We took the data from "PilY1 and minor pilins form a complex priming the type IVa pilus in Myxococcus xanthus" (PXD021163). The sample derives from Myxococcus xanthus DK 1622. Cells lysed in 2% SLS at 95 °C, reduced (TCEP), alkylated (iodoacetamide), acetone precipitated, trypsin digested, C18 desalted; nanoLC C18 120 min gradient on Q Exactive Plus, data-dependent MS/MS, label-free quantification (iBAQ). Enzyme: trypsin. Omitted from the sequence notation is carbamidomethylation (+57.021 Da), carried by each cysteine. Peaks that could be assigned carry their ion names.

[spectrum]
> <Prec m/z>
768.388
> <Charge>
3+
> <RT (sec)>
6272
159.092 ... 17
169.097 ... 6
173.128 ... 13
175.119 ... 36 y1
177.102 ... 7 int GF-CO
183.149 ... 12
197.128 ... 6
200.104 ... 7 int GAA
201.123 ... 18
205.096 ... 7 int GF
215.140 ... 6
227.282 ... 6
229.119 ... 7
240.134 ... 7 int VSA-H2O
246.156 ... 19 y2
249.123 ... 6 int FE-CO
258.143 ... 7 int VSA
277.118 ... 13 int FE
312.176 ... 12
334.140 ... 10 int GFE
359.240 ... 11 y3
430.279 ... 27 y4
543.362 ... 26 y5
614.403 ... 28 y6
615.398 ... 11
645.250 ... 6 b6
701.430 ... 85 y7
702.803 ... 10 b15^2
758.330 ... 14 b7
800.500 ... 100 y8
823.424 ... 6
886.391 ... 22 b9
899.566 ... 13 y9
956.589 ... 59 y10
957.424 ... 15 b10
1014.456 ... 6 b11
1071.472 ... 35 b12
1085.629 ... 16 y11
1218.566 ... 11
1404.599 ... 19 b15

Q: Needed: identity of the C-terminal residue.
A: R, that is, arginine.

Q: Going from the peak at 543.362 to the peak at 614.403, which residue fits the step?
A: Spacing 71.041 -> alanine (A), residue mass 71.037.

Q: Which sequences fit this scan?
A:
#1 SMTGHMLGAAGGFEGVVSALALAR | probable

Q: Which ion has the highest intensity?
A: Ion y8 is the peak at m/z 800.500: the last 8 residues (VSALALAR), charge 1+.